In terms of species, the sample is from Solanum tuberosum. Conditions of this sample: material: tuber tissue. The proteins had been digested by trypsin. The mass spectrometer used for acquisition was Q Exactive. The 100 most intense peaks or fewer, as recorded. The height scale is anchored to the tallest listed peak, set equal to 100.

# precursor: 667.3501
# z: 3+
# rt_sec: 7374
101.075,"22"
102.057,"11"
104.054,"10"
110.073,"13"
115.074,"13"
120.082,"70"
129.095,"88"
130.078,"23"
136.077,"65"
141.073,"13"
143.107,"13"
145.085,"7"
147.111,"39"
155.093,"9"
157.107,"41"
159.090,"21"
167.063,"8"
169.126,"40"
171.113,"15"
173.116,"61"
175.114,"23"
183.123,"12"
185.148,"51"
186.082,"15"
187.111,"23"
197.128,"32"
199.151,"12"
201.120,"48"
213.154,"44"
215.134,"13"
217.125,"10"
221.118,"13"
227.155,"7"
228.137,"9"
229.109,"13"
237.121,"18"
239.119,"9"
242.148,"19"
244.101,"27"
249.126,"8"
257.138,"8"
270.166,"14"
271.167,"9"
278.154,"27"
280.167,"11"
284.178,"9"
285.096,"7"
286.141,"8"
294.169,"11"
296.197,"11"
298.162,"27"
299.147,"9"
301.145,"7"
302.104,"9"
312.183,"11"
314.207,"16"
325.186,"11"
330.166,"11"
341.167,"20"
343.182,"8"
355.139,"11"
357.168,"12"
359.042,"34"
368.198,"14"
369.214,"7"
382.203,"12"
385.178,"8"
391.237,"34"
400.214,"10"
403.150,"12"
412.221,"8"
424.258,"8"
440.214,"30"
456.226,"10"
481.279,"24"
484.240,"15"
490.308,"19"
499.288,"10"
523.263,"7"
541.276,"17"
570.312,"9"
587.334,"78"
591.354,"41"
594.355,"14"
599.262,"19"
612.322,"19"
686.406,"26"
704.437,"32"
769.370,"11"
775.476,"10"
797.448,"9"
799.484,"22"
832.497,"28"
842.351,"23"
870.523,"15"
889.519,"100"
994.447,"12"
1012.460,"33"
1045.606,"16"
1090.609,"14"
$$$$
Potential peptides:
1. AGDPVTADDLGVGGALTVLMK [99%]
Formula: C86H146N22O30S
Matched intensity: 26%
Backbone bonds with an ion: 13 of 20
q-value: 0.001
Residues the ladder does not order: A1-V5, T6-D9
Peaks accounted for:
* 104.054 = immonium M
* 147.111 = y1
* 242.148 = internal GAL
* 278.154 = y2
* 286.141 = internal DLG
* 296.197 = internal LTV-H2O
* 314.207 = internal LTV
* 369.214 = internal PVTA
* 391.237 = y3
* 412.221 = a5
* 440.214 = b5
* 484.240 = internal PVTAD
* 490.308 = y4
* 591.354 = y5
* 704.437 = y6
* 775.476 = y7
* 832.497 = y8
* 842.351 = b9
* 889.519 = y9
* 994.447 = b11-H2O
* 1012.460 = b11
* 1045.606 = y11